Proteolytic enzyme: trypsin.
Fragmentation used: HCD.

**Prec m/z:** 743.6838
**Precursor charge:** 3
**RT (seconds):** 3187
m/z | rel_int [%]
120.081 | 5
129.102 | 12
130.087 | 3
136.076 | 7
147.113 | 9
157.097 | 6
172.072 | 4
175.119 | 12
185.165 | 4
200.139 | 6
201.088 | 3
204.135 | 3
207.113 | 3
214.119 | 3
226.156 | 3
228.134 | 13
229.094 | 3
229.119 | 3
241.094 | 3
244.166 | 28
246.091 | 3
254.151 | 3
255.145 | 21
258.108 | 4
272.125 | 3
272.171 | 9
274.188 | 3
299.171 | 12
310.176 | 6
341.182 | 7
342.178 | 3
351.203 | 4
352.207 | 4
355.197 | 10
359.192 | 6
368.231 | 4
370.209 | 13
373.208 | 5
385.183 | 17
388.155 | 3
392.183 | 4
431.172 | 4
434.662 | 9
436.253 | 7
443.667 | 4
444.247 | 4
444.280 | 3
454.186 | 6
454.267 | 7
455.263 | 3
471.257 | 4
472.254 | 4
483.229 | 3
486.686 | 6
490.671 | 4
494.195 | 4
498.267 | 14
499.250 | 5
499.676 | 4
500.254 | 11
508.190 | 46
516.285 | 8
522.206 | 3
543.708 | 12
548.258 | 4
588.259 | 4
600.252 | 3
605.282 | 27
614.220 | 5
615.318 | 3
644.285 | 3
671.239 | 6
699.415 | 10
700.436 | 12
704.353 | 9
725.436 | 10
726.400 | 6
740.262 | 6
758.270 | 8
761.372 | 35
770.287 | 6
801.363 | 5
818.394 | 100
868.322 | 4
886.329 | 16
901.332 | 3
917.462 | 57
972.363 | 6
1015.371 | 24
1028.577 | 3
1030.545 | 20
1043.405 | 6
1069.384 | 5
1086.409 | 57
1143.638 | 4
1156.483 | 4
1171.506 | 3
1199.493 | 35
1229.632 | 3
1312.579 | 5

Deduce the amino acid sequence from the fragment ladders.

Precursor m/z 743.6838, charge 3+, neutral mass 2228.030 Da.

y ladder, starting at 19.018 for water plus a proton, read from the C-terminus:
y1 175.119: +156.101 = R
y2 274.188: +99.069 = V
y4 548.258: +274.070 = a gap that may be C(+57.02) + N (this step gives no order)
y5 605.282: +57.024 = G
y6 704.353: +99.071 = V
y7 761.372: +57.019 = G
y8 818.394: +57.022 = G
y9 917.462: +99.068 = V
y10 1030.545: +113.083 = L/I
y11 1143.638: +113.093 = L/I
Gap from the last y ion to MH+: 1085.40 = an unassigned stretch

b series read N-terminus first; origin at a proton (1.007):
b2 246.091: +245.084 = a gap that may be M + N (this step gives no order)
b4 454.186: +208.095 = a gap that may be A + H (this step gives no order)
b5 614.220: +160.034 = C(+57.02)
b6 671.239: +57.019 = G
b7 758.270: +87.031 = S
b8 886.329: +128.059 = Q
b9 1015.371: +129.042 = E
b10 1086.409: +71.038 = A
b11 1199.493: +113.084 = L/I
b12 1312.579: +113.086 = L/I

Putting the steps together: {245.084}{208.095}C(+57.02)GSQEALLVGGVG{274.070}VR. This is not a full sequence. Mass does not tell L from I, so L stands for either.

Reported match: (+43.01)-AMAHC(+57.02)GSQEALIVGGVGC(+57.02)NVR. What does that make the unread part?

(+43.01)-AM accounts for the 245.084 gap (calc. 245.083).
AH accounts for the 208.095 gap (calc. 208.096).
C(+57.02)N accounts for the 274.070 gap (calc. 274.074).
Whole peptide: calculated 2228.025 Da, measured 2228.030.

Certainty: confident, 99%
Interpreted peaks:
129.102: VG-CO internal
157.097: VG internal
175.119: y_1
201.088: EA internal
214.119: NV internal
246.091: b_2
258.108: QE internal
274.188: y_2
431.172: VGC(+57.02)N internal
434.662: b_8-H2O 2+
443.667: b_8 2+
454.186: b_4
499.676: b_9-NH3 2+
508.190: b_9 2+
543.708: b_10 2+
548.258: y_4
588.259: y_5-NH3
600.252: b_11 2+
605.282: y_5
614.220: b_5
671.239: b_6
704.353: y_6
740.262: b_7-H2O
758.270: b_7
761.372: y_7
801.363: y_8-NH3
818.394: y_8
868.322: b_8-H2O
886.329: b_8
917.462: y_9
1015.371: b_9
1030.545: y_10
1069.384: b_10-NH3
1086.409: b_10
1143.638: y_11
1171.506: a_11
1199.493: b_11
1312.579: b_12